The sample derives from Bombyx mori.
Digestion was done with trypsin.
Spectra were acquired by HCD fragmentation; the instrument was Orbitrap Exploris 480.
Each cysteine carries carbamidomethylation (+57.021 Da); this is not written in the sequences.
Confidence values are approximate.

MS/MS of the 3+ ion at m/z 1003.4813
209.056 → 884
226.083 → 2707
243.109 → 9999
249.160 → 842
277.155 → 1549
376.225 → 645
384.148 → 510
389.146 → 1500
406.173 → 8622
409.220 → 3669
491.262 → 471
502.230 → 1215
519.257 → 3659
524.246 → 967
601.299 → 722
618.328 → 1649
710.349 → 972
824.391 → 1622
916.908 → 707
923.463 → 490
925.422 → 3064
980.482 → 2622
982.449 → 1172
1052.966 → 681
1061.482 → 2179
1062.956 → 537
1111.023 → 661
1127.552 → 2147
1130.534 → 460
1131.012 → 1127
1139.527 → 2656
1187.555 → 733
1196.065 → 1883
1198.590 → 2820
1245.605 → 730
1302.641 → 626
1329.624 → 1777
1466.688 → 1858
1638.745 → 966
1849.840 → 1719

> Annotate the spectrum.
| m/z | ion |
|---|---|
| 409.220 | y3 |
| 524.246 | y4 |
| 710.349 | y6 |
| 824.391 | y7 |
| 923.463 | y8 |
| 980.482 | y9 |
| 1127.552 | y10 |
| 1198.590 | y11 |
| 1329.624 | y12 |
| 1466.688 | y13 |
| 1638.745 | y15 |
| 1849.840 | y17 |
| 925.422 | y17(2+) |
| 982.449 | y18(2+) |
| 1061.482 | y20(2+) |
| 1111.023 | y21(2+) |
| 1139.527 | y22(2+) |
| 1196.065 | y23(2+) |
| 1245.605 | y24(2+) |
| 243.109 | b2 |
| 406.173 | b3 |
| 519.257 | b4 |
| 618.328 | b5 |
| 916.908 | y17-17(2+) |
| 1052.966 | y20-17(2+) |
| 1131.012 | y22-17(2+) |
| 1187.555 | y23-17(2+) |
| 226.083 | b2-17 |
| 389.146 | b3-17 |
| 502.230 | b4-17 |
| 601.299 | b5-17 |
| 491.262 | a4 |
| 249.160 | YL-28 internal |
| 277.155 | YL internal |
| 376.225 | YLV internal |

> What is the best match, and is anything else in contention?
NQYLVLGVGTNPNGDHMAFGVNSVDSFR, 99%

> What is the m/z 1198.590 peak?
Peak at m/z 1198.590, assigned y11: the last 11 residues (AFGVNSVDSFR), charge 1+.

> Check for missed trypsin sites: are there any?
Zero.

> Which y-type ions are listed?
y3, y4, y6, y7, y8, y9, y10, y11, y12, y13, y15, y17, y18, y20, y21, y22, y23 and y24.

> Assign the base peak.
m/z 243.109 is assigned as b2, that is, the first 2 residues (NQ), charge 1+.